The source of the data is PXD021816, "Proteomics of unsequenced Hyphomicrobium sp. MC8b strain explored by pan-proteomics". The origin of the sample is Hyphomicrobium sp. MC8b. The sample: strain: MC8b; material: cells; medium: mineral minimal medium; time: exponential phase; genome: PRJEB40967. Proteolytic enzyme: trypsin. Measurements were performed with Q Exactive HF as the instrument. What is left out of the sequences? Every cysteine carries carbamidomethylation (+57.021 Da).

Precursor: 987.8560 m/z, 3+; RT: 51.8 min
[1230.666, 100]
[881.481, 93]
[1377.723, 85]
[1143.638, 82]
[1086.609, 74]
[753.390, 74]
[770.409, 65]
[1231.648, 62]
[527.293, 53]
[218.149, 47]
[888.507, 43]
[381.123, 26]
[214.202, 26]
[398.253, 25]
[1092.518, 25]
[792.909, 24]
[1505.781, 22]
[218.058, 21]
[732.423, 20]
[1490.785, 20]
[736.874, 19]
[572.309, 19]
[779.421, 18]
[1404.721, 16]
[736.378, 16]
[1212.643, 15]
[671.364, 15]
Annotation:
mz,ion
218.058,GC internal
218.149,y2
381.123,GCY internal
398.253,b4
527.293,b5
732.423,y7
736.378,b13^2
736.874,b13^2 M+1
753.390,b7
792.909,b14^2
881.481,b8
888.507,y9
1086.609,y11
1143.638,y12
1212.643,y13-H2O
1230.666,y13
1377.723,y14
Call: AGLREPEKPIGCYLFSGPTGVGKTEVAK [0.90]
Theoretical neutral mass: 2960.5430 Da | Share of listed intensity explained: 74% | Bond coverage: 12 of 27 | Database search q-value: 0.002 | Precursor neutral mass: 2960.546 Da | Stretches of unproven order: A1-R4, P6-E7, P9-Y13, P18-T19, G20-V21, G22-V26, A27-K28